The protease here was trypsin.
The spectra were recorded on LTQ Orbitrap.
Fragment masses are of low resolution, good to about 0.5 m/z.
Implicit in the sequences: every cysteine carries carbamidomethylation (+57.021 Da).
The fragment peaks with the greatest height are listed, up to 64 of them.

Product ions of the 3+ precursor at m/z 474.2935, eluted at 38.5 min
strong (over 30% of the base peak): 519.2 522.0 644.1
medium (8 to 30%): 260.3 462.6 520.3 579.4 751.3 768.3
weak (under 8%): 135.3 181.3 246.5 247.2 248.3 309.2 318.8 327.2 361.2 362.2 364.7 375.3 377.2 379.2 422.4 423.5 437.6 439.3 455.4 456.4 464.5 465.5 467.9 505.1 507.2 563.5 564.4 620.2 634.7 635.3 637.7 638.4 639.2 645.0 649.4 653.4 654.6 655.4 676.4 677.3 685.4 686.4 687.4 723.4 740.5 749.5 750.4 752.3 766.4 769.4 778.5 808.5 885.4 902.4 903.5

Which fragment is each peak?
309.2 y2, 422.4 y3, 519.2 y4, 260.3 y4++, 653.4 y5, 327.2 y5++, 766.4 y6, 465.5 y7++, 522.0 y8++, 579.4 y9++, 644.1 y10++, 379.2 b3, 655.4 b5, 768.3 b6, 750.4 b6-H2O, 751.3 b6-NH3, 885.4 b7-NH3, 423.5 y3 isotope, 520.3 y4 isotope, 654.6 y5 isotope, 752.3 b6-NH3 isotope, 769.4 b6 isotope

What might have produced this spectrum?
K(+6)EDLYLK(+6)PIQR(+6), almost certain, 99%